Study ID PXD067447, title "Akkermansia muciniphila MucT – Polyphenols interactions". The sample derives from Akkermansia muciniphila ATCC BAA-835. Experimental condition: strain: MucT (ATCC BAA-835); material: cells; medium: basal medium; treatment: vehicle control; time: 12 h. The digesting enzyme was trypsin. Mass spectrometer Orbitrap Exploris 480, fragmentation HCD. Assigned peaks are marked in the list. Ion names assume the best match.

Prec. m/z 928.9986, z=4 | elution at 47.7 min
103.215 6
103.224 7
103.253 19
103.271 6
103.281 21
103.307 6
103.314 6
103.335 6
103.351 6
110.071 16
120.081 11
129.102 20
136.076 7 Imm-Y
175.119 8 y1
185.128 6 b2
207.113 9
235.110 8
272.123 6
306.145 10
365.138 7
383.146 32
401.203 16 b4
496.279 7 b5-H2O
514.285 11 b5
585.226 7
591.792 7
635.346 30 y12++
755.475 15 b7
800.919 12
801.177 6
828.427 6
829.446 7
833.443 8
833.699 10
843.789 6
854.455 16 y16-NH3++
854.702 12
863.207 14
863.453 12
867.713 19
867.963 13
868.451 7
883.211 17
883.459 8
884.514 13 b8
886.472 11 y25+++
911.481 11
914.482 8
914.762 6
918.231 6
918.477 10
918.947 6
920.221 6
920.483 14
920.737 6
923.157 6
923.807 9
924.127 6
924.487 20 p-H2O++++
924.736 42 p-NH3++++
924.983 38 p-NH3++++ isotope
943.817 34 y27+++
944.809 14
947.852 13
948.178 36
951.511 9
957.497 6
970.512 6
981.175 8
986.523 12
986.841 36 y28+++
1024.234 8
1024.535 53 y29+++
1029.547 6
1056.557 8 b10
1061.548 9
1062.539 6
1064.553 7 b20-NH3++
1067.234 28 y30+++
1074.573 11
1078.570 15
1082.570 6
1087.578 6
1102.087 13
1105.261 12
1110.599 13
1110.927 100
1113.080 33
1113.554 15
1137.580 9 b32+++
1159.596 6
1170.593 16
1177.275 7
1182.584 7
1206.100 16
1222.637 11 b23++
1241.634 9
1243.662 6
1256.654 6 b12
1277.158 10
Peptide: AIDTLKLEGDEATGAQIVYRAVEAPLRQLACNAGR, 90%
PTMs: none
Precursor mass error: +7.7 ppm
Share of listed intensity explained: 33%
Cleavages seen: 11 of 34
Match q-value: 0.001
Protein's organism: Akkermansia muciniphila
Precursor neutral mass: 3711.965 Da